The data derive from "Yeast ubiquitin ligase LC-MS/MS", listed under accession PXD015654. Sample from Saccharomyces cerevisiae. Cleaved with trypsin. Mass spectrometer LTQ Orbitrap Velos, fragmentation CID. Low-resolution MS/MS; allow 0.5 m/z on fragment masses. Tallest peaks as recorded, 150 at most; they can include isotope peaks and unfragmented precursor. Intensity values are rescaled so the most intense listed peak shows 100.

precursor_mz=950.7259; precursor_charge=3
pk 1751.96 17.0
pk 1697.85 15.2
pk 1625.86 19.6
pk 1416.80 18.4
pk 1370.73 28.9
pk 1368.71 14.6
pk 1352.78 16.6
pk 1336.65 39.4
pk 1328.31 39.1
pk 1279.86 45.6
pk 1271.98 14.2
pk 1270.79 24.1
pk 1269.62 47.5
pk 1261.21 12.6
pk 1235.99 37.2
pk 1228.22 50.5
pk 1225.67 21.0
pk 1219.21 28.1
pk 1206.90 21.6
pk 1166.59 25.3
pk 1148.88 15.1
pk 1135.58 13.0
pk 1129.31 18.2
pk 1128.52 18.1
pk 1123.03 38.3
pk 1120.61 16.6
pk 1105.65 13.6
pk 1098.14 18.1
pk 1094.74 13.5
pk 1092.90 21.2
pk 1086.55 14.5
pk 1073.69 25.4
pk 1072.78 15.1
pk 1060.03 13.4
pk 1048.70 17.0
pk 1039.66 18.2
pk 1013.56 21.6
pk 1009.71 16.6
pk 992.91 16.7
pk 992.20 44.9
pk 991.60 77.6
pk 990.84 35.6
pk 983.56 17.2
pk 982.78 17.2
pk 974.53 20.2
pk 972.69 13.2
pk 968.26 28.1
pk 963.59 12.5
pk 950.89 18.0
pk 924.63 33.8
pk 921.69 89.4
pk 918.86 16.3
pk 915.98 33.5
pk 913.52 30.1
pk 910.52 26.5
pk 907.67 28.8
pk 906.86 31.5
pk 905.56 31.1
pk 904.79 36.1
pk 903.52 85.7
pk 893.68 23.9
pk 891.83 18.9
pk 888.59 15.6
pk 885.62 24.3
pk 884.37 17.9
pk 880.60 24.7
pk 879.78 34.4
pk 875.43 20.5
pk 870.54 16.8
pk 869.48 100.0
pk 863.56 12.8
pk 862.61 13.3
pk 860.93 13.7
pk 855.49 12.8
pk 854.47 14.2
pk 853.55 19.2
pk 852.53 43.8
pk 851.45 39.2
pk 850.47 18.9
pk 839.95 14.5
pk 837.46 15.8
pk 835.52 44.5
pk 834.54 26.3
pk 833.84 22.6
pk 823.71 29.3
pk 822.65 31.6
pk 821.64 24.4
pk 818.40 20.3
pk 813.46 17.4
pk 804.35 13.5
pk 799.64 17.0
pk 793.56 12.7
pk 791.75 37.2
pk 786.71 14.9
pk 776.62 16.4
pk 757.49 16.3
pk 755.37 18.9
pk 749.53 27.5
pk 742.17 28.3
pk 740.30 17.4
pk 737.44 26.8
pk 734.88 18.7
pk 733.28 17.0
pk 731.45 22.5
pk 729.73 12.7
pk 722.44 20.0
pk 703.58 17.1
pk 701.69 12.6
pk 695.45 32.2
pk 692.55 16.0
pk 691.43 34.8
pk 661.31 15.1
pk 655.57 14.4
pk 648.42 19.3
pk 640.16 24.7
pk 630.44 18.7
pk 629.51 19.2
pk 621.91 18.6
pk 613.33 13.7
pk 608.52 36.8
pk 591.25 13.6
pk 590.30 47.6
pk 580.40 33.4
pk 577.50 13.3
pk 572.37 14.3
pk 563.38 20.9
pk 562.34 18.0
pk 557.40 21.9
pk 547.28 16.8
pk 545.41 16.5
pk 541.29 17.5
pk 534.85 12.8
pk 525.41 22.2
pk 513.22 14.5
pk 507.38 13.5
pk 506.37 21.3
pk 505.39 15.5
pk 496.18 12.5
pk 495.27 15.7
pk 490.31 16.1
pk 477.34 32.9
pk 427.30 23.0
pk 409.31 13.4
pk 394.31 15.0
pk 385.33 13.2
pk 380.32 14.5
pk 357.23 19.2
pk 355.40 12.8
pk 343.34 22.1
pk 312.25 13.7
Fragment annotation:
m/z 869.48: y7
m/z 921.69: b10
m/z 903.52: b10-H2O
m/z 991.60: b20++
m/z 1269.62: y11
m/z 1279.86: b25++
m/z 1336.65: b26++
m/z 791.75: b16++
m/z 1235.99: b24++
m/z 906.86: b18++
m/z 742.17: b15++
m/z 749.53: b8
m/z 1270.79: y11 M+1
m/z 731.45: b8-H2O
m/z 648.42: b7
m/z 357.23: b4
m/z 755.37: y6
m/z 850.47: b9
m/z 1039.66: y9 or b21-H2O++
m/z 1048.70: b21++
m/z 870.54: y7 M+1
m/z 1368.71: y12
m/z 380.32: y3
m/z 577.50: b6
Proposed peptide: SPTAYGATTASSNC(+57.02)IVDDAVNC(+57.02)NTSNC(+57.02), high
Elemental formula: C111H176N34O48S3
Monoisotopic mass: 2849.1538 Da
Bonds covered: 14 of 26
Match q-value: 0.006
Source protein: Vacuolar zinc transporter ZRC1 (ZRC1, P20107)
Protein positions: 415-441
Observed mass: 2849.156 Da
Specificity: one end was not made by the enzyme
Residues the ladder does not order: S1-A4, Y5-G6, S11-I15, A19-V20, C22-T24